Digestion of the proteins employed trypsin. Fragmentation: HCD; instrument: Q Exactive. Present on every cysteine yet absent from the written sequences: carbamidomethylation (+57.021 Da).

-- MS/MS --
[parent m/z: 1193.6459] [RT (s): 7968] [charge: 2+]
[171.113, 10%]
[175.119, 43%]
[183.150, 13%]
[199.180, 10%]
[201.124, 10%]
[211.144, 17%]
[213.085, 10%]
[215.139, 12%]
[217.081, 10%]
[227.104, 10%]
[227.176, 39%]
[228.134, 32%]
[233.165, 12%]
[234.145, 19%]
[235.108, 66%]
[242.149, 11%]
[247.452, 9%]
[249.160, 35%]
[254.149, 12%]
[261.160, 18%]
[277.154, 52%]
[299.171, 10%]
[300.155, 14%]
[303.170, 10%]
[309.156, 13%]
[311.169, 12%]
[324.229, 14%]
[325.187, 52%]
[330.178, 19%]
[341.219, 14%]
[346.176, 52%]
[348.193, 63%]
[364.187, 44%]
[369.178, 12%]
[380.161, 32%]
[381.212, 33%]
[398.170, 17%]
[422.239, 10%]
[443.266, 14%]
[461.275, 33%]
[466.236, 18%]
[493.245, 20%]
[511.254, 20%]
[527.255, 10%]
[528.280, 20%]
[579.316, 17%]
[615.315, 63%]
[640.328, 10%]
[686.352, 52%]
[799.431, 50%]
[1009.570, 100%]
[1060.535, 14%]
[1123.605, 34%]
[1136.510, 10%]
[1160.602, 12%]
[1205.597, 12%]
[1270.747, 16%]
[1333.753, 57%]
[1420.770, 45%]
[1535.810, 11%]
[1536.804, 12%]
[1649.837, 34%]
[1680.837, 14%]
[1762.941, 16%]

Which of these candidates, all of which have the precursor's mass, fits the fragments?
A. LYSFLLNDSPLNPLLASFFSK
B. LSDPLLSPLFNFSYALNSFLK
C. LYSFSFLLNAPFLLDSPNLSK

A: LYSFLLNDSPLNPLLASFFSK. Count the b and y ions that match: 16 for A, 1 for B and 5 for C.

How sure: near certain
Peak labels: 234.145 y2; 381.212 y3; 528.280 y4; 615.315 y5; 686.352 y6; 799.431 y7; 1009.570 y9; 1123.605 y10; 1333.753 y12; 1420.770 y13; 1535.810 y14; 1649.837 y15; 1762.941 y16; 277.154 b2; 364.187 b3; 511.254 b4; 346.176 b3-H2O; 493.245 b4-H2O; 249.160 a2; 183.150 int PL-CO; 199.180 int LL-CO; 211.144 int PL; 227.176 int LL; 228.134 int LN; 233.165 int FL-CO; 235.108 int SF; 261.160 int FL; 324.229 int PLL; 325.187 int PLN; 330.178 int SFL-H2O; 341.219 int LLN; 348.193 int SFL; 380.161 int YSF-H2O; 398.170 int YSF; 422.239 int PLNP; 461.275 int SFLL; 1536.804 y14 M+1